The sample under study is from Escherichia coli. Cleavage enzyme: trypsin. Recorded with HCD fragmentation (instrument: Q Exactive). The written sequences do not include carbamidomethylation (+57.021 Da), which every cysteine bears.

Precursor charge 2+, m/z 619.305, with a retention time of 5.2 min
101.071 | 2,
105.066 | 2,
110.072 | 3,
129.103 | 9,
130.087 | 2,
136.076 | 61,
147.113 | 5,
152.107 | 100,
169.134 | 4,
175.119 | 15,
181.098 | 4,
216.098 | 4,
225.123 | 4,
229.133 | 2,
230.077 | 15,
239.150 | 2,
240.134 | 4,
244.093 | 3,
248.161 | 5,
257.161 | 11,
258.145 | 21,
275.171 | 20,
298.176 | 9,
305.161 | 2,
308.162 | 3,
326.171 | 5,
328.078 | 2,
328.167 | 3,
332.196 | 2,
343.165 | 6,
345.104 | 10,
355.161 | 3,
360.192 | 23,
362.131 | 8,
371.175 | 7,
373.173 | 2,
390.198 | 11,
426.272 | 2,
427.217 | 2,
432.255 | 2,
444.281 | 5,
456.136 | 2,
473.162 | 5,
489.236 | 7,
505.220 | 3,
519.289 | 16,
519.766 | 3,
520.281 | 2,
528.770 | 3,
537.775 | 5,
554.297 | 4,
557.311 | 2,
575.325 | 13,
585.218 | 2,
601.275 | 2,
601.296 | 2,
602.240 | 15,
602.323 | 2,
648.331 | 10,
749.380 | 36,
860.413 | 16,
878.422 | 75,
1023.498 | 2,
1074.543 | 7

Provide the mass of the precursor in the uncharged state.
Result 1236.595 Da; calc: (m/z − 1.00728) × 2.

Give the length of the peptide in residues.
A total of 10 residues.

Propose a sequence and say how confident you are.
YK(+68.03)ETESSAVR 0.99

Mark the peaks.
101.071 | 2 ?,
105.066 | 2 ?,
110.072 | 3 ?,
129.103 | 9 ?,
130.087 | 2 ?,
136.076 | 61 imm Y,
147.113 | 5 ?,
152.107 | 100 ?,
169.134 | 4 ?,
175.119 | 15 y1,
181.098 | 4 ?,
216.098 | 4 ?,
225.123 | 4 ?,
229.133 | 2 ?,
230.077 | 15 ?,
239.150 | 2 ?,
240.134 | 4 internal SAV-H2O,
244.093 | 3 ?,
248.161 | 5 ?,
257.161 | 11 y2-NH3,
258.145 | 21 internal SAV,
275.171 | 20 ?,
298.176 | 9 internal K(+68.03)E-CO,
305.161 | 2 ?,
308.162 | 3 internal K(+68.03)E-H2O,
326.171 | 5 internal K(+68.03)E,
328.078 | 2 ?,
328.167 | 3 ?,
332.196 | 2 a2,
343.165 | 6 b2-NH3,
345.104 | 10 ?,
355.161 | 3 ?,
360.192 | 23 b2,
362.131 | 8 ?,
371.175 | 7 ?,
373.173 | 2 ?,
390.198 | 11 ?,
426.272 | 2 ?,
427.217 | 2 internal K(+68.03)ET,
432.255 | 2 y4,
444.281 | 5 ?,
456.136 | 2 ?,
473.162 | 5 ?,
489.236 | 7 b3,
505.220 | 3 ?,
519.289 | 16 y5,
519.766 | 3 ?,
520.281 | 2 ?,
528.770 | 3 y9-H2O++,
537.775 | 5 y9++,
554.297 | 4 ?,
557.311 | 2 ?,
575.325 | 13 ?,
585.218 | 2 ?,
601.275 | 2 ?,
601.296 | 2 ?,
602.240 | 15 ?,
602.323 | 2 ?,
648.331 | 10 y6,
749.380 | 36 y7,
860.413 | 16 y8-H2O,
878.422 | 75 y8,
1023.498 | 2 ?,
1074.543 | 7 y9

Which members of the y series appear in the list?
y1, y4, y5, y6, y7, y8 and y9.

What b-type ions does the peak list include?
b2 and b3.

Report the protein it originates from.
UvrABC system protein A (uvrA, Q8X5U9), residues 385 to 394.

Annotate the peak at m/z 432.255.
m/z 432.255 corresponds to y4, i.e. the last 4 residues (SAVR), charge 1+.